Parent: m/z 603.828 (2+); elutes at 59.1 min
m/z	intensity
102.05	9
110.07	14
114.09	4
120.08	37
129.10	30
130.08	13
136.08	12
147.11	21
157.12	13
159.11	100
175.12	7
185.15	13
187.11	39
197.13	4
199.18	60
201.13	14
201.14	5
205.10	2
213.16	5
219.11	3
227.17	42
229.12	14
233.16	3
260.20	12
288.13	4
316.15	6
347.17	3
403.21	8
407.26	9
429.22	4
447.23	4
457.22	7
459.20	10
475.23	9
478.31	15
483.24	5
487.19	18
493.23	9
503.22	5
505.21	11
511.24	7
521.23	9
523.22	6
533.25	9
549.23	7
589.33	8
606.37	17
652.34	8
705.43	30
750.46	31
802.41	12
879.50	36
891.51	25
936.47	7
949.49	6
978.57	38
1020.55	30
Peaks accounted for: y2 +LK (260.20), y3 +F (407.26), y4 +A (478.31), y5 +Q (606.37), y6 +V (705.43), y7 +W (891.51), y8 +E (1020.55), b2 +SV (187.11), b3 +E (316.15), y1-H2O (129.10), y5-NH3 (589.33), int(QAF) (347.17), imm(E) (102.05), imm(F) (120.08)
Shortlist:
  SVEWVQAFLK	99%
Monoisotopic mass: 1205.6445 Da
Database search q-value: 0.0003
Order taken from the database: S1-V2, L9-K10

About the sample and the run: Enzyme used for proteolysis: trypsin.